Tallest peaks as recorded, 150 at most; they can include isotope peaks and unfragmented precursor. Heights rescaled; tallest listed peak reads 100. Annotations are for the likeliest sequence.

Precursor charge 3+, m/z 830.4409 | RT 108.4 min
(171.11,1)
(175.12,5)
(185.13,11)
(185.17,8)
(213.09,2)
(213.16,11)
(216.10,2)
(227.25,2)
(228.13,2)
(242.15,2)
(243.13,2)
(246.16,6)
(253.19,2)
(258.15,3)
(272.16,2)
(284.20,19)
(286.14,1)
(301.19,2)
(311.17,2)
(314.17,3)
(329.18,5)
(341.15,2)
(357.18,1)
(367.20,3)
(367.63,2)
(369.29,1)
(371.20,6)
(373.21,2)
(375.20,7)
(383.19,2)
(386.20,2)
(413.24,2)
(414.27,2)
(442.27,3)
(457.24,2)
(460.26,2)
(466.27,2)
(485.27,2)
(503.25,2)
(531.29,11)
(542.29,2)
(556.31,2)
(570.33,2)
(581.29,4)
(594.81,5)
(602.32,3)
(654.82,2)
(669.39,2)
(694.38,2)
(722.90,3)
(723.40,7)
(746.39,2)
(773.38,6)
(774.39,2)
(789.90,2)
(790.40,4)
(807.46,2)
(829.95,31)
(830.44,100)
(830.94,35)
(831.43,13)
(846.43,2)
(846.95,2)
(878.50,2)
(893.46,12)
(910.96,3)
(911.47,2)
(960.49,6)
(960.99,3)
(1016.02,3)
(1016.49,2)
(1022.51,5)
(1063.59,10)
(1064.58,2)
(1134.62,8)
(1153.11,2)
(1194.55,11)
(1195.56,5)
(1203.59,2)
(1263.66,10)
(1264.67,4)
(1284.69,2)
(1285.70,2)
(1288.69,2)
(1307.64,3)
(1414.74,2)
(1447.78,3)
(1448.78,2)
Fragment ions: 175.12 = y1 | 531.29 = y5 | 602.32 = y6 | 893.46 = y9 | 1022.51 = y10 | 1194.55 = y12 | 1307.64 = y13 | 746.39 = y15 2+ | 789.90 = y16 2+ | 846.43 = y17 2+ | 910.96 = y18 2+ | 960.49 = y19 2+ | 1153.11 = y23 2+ | 185.13 = b2 | 272.16 = b3 | 329.18 = b4 | 442.27 = b5 | 570.33 = b6 | 669.39 = b7 | 1016.02 = y20-NH3 2+ | 311.17 = b4-H2O | 301.19 = a4 | 414.27 = a5 | 830.44 = precursor 3+ | 216.10 = int ASG | 258.15 = int SGL | 284.20 = int LLG | 286.14 = int LGD | 357.18 = int QVE | 386.20 = int SGLQ | 911.47 = y18 2+ M+1 | 960.99 = y19 2+ M+1 | 1195.56 = y12 M+1
ID: IASGLQVELSALLGDEPGHAPTTGR (99%)
PTMs: none
Calculated monoisotopic mass: 2488.2922 Da
Precursor error: +3.5 ppm
Backbone bonds with an ion: 16 of 24
Source protein: Transcriptional regulator, XRE family (Pden_4870, A1BBN6)
Location: 75-99
Taxon: Paracoccus denitrificans

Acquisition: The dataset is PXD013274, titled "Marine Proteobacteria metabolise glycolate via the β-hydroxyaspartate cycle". This sample is of Paracoccus denitrificans PD1222 origin. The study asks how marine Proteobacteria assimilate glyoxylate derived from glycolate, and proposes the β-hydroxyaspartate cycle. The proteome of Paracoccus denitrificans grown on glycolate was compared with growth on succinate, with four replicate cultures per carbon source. Conditions of this sample: strain: PD1222; material: cells; time: mid-exponential phase; extract: SDS lysate, tryptic peptides (SP3). Protease: trypsin. Mass spectrometer: Q Exactive.